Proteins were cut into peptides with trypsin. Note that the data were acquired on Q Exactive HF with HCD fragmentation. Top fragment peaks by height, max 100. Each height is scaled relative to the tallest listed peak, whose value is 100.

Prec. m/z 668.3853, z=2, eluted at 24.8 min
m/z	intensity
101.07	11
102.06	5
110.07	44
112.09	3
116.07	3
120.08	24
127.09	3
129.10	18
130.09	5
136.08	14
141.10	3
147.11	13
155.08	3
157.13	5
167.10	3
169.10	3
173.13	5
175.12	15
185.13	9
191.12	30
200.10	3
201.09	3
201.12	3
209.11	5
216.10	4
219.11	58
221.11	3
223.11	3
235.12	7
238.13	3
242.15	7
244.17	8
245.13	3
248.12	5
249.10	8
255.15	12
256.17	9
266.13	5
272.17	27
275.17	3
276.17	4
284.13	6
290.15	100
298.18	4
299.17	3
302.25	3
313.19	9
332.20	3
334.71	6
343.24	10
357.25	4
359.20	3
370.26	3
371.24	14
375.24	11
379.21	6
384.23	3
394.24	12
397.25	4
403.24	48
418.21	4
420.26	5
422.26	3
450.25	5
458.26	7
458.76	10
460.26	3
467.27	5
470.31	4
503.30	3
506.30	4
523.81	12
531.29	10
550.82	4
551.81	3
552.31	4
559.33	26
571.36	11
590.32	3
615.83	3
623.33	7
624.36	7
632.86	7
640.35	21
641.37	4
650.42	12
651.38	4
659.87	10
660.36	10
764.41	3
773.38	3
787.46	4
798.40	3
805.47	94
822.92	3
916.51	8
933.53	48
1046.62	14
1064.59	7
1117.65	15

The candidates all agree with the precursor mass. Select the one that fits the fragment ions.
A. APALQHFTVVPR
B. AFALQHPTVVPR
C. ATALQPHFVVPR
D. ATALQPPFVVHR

Which one? B, AFALQHPTVVPR.

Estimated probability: 0.99
Matched peaks:
| m/z | ion |
|---|---|
| 175.12 | y1 +R |
| 272.17 | y2 +P |
| 371.24 | y3 +V |
| 470.31 | y4 +V |
| 571.36 | y5 +T |
| 334.71 | y6(2+) +P |
| 805.47 | y7 +H |
| 933.53 | y8 +Q |
| 467.27 | y8(2+) |
| 1046.62 | y9 +L |
| 523.81 | y9(2+) |
| 1117.65 | y10 +A |
| 559.33 | y10(2+) |
| 632.86 | y11(2+) +F |
| 219.11 | b2 +AF |
| 290.15 | b3 +A |
| 403.24 | b4 +L |
| 531.29 | b5 +Q |
| 1064.59 | b10 |
| 255.15 | y2-NH3 |
| 651.38 | y6-NH3 |
| 787.46 | y7-H2O |
| 394.24 | y7-H2O(2+) |
| 916.51 | y8-NH3 |
| 458.26 | y8-H2O(2+) |
| 458.76 | y8-NH3(2+) |
| 550.82 | y10-NH3(2+) |
| 191.12 | a2 |
| 375.24 | a4 |
| 503.30 | a5 |
| 659.87 | prec-NH3(2+) |
| 157.13 | internal AL-CO |
| 173.13 | internal TV-CO |
| 185.13 | internal AL |
| 201.12 | internal TV |
| 235.12 | internal HP |
| 238.13 | internal QH-CO |
| 242.15 | internal LQ |
| 266.13 | internal QH |
| 298.18 | internal PTV |
| 313.19 | internal ALQ |
| 332.20 | internal FAL |
| 379.21 | internal LQH |
| 397.25 | internal PTVV |
| 450.25 | internal ALQH |
| 460.26 | internal FALQ |
| 101.07 | Q immonium |
| 110.07 | H immonium |
| 112.09 | R-NH3 immonium |
| 120.08 | F immonium |